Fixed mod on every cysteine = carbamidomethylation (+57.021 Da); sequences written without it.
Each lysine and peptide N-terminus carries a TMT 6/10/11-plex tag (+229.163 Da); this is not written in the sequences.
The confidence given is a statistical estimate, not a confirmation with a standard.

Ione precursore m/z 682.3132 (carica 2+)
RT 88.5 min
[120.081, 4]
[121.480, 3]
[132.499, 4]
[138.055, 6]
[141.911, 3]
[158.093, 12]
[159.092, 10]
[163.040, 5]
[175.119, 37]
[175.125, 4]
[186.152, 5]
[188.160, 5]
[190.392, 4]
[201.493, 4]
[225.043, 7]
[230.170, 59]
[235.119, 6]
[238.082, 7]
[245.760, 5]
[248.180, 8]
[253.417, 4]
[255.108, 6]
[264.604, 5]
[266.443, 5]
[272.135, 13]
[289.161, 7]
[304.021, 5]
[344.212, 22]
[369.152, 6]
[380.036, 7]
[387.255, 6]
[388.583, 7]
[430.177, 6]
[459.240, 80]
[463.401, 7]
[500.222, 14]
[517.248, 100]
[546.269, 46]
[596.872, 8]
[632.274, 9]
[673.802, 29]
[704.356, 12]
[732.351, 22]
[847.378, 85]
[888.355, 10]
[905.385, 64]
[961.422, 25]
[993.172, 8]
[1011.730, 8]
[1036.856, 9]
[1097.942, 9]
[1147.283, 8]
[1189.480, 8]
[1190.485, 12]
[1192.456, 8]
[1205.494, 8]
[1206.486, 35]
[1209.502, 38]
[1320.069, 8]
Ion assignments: 175.12 (y1) | 289.16 (y2) | 517.25 (y4) | 632.27 (y5) | 905.39 (y7) | 344.21 (b1) | 459.24 (b2) | 546.27 (b3) | 732.35 (b4) | 847.38 (b5) | 961.42 (b6) | 158.09 (y1-NH3) | 272.14 (y2-NH3) | 500.22 (y4-NH3) | 888.36 (y7-NH3) | 704.36 (a4) | 673.80 (prec-NH3^2) | 159.09 (Imm-W) | 230.17 (tag ion)
Putative peptide: NDSWDNNNR
Match probability: 0.99
Modifications: only the fixed ones; Elemental formula: C52[13C]4H83N18[15N]O21; Monoisotopic mass: 1362.6115 Da; Precursor mass error: +0.2 ppm; Matched intensity: 68%; Bond coverage: 8 of 8; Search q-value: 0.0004; Taxon: Homo sapiens; Precursor neutral mass: 1362.612 Da

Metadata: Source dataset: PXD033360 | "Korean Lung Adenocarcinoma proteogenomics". The sample under study is from Homo sapiens. Conditions of this sample: material: lung tissue; clinical group: never-smoker lung adenocarcinoma without EGFR or ALK alteration; extract: tryptic peptides, high-pH reversed-phase fraction, global proteome; fraction: 11. Cleaved with trypsin. Mass spectrometer: Q Exactive. Fragmentation method: HCD.